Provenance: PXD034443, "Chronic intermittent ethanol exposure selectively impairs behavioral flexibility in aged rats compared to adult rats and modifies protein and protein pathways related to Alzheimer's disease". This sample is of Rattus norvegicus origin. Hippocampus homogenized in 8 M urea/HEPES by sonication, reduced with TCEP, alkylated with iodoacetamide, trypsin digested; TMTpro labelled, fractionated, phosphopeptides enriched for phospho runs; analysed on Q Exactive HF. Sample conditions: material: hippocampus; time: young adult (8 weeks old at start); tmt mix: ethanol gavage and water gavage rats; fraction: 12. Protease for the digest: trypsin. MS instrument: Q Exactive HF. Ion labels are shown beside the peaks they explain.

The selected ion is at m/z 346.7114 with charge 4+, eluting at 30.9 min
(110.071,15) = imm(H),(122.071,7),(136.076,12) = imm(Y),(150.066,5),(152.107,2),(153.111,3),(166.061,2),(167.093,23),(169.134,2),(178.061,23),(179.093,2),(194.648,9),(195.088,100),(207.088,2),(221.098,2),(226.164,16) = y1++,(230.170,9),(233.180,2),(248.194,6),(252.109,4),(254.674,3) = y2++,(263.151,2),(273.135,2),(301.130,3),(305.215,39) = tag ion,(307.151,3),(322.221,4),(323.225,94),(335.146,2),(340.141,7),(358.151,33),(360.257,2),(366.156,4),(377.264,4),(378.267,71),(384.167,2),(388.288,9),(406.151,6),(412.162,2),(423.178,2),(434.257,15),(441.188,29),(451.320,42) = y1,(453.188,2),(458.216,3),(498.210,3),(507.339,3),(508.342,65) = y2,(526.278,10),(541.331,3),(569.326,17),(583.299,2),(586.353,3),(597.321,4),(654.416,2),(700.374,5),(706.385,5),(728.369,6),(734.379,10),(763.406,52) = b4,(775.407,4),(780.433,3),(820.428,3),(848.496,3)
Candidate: [TMTpro]-GHYTIGK[TMTpro]
Conf.: more likely than not, 80%
Observed mass: 1382.816 Da